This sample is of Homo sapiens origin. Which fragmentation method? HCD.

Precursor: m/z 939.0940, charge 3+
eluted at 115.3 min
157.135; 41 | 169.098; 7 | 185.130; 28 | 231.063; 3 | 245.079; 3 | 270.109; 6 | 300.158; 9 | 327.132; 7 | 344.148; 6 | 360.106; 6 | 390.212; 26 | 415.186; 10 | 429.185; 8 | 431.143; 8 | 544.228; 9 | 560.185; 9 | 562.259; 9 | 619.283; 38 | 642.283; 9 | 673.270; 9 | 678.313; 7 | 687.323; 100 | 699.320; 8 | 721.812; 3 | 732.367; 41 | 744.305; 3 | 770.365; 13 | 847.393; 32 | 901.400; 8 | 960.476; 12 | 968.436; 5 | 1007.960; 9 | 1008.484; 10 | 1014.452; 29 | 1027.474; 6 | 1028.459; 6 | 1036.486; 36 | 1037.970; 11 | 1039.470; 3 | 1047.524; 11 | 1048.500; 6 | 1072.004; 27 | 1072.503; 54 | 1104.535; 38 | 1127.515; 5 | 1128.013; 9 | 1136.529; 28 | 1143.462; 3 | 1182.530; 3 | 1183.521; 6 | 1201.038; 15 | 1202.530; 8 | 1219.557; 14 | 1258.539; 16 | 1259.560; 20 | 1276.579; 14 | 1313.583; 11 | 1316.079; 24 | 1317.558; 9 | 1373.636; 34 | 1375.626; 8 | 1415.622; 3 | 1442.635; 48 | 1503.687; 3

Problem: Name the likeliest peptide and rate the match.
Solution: ALDDEEAGGRPAMEPGN[+0.9840]GSLDLGGDSAGR (99%)

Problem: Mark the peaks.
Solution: 390.212 -> y4, 562.259 -> y6, 619.283 -> y7, 732.367 -> y8, 847.393 -> y9, 960.476 -> y10, 1047.524 -> y11, 1104.535 -> y12, 1219.557 -> y13, 1276.579 -> y14, 1373.636 -> y15, 687.323 -> y15^2, 901.400 -> y19^2, 1007.960 -> y21^2, 1036.486 -> y22^2, 1072.004 -> y23^2, 1136.529 -> y24^2, 1201.038 -> y25^2, 1258.539 -> y26^2, 1316.079 -> y27^2, 185.130 -> b2, 300.158 -> b3, 415.186 -> b4, 544.228 -> b5, 673.270 -> b6, 744.305 -> b7, 1014.452 -> b10, 1182.530 -> b12, 1313.583 -> b13, 1442.635 -> b14, 721.812 -> b14^2, 1127.515 -> b23^2, 1202.530 -> y13-NH3, 1259.560 -> y14-NH3, 678.313 -> y15-H2O^2, 1027.474 -> y22-H2O^2, 1128.013 -> y24-NH3^2, 157.135 -> a2, 169.098 -> int(PA), 231.063 -> int(DD), 245.079 -> int(DE), 270.109 -> int(PGN[+0.9840]), 327.132 -> int(PGN[+0.9840]G), 344.148 -> int(LDD), 360.106 -> int(DDE), 429.185 -> int(PAME), 1072.503 -> y23^2 M+1

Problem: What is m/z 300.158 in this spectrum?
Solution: m/z 300.158 is assigned as b3, that is, the first 3 residues (ALD), charge 1+.